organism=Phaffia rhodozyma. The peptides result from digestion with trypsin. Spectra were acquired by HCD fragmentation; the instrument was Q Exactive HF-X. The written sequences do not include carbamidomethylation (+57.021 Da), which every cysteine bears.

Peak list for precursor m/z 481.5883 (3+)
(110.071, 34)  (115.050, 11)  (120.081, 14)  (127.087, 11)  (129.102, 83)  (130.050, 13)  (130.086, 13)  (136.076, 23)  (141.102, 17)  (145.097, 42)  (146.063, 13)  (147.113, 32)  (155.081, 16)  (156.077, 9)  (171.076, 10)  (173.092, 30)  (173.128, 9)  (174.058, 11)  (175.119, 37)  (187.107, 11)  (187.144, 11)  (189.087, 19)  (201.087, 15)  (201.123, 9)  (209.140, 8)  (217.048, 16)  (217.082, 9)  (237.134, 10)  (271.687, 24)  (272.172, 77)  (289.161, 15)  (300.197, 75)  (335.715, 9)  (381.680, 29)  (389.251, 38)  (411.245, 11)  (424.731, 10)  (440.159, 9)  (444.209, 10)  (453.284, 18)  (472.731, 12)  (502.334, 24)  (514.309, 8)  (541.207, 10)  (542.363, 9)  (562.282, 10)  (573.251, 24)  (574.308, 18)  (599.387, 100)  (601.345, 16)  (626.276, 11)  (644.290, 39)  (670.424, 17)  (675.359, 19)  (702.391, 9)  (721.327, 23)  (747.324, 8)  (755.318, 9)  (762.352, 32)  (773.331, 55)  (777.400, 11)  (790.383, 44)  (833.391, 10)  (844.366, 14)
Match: KADEEAEAPLK[GG]K
How sure: very strong
Matched intensity: 41%; Backbone bonds with an ion: 8 of 11; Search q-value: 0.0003; Precursor neutral mass: 1441.743 Da; Residues the ladder does not order: K1-E4
Peak identities:
129.102 → y1-H2O
130.086 → y1-NH3
147.113 → y1
300.197 → y4^2
335.715 → y5^2
389.251 → y2
444.209 → b4
453.284 → PLK[GG] internal
502.334 → y3
573.251 → b5
599.387 → y4
626.276 → b6-H2O
644.290 → b6
670.424 → y5
755.318 → b7-H2O
773.331 → b7
844.366 → b8
Likely also present: TADTYVHR (2+, m/z 481.74): b2 173.092, y1 175.119, y3 411.245, y4 574.308, y5 675.359, y6 790.383